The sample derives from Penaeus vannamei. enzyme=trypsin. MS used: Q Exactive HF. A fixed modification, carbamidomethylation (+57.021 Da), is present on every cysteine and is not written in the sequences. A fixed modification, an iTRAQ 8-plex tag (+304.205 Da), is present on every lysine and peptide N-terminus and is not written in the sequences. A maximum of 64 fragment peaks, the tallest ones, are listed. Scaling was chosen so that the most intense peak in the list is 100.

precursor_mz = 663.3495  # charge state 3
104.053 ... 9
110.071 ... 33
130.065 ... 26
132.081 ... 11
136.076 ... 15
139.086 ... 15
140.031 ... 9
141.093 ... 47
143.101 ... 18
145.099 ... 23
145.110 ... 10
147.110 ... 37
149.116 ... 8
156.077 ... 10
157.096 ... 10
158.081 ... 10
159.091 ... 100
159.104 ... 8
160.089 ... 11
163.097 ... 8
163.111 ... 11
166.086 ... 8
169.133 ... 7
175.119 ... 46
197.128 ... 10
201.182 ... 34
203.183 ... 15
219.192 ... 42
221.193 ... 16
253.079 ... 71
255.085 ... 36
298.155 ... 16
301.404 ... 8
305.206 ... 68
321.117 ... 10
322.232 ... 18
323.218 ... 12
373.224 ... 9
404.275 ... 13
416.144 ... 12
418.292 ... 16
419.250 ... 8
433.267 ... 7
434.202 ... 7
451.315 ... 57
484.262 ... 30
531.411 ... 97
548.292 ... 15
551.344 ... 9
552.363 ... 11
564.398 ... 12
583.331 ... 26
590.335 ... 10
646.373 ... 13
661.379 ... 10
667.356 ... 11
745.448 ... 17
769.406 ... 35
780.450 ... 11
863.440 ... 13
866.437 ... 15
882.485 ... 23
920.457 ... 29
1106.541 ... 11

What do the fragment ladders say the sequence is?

The precursor ion at m/z 663.3495 carries charge 3+, so its neutral mass is 1987.027 Da.

y series, C-terminal end first, starting from the mass of water plus a proton (19.018):
y1 175.119: +156.101 = R
y 484.262: +309.143 = a gap, not read here
y 583.331: +99.069 = V
y 769.406: +186.075 = W
y 882.485: +113.079 = L/I
Subtract the last y ion from the whole peptide (MH+): 1105.55 = a gap, not read here

b fragments, read from the N-terminus, starting with one proton (1.007):
b1 419.250: +418.243 = N with the terminal +304.21
b2 548.292: +129.042 = E
b3 661.379: +113.087 = L/I
b5 863.440: +202.061 = possibly A + M, or D + S
b6 920.457: +57.017 = G
b7 1106.541: +186.084 = W

These steps get as far as NEL{202.061}GWLWV{309.143}R, leaving the gaps open. Read L as L or I.

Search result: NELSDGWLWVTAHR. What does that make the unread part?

202.061 = SD (calculated 202.059)
309.143 = TAH (calculated 309.144)
Calculated mass 1987.022 Da; observed 1987.027 Da.

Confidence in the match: high, 99%
Assignments:
m/z 159.09: immonium W
m/z 175.12: y1
m/z 769.41: y6
m/z 110.07: immonium H
m/z 484.26: y4
m/z 920.46: b6
m/z 583.33: y5
m/z 882.49: y7
m/z 548.29: b2
m/z 863.44: b5
m/z 1106.54: b7
m/z 661.38: b3
m/z 419.25: b1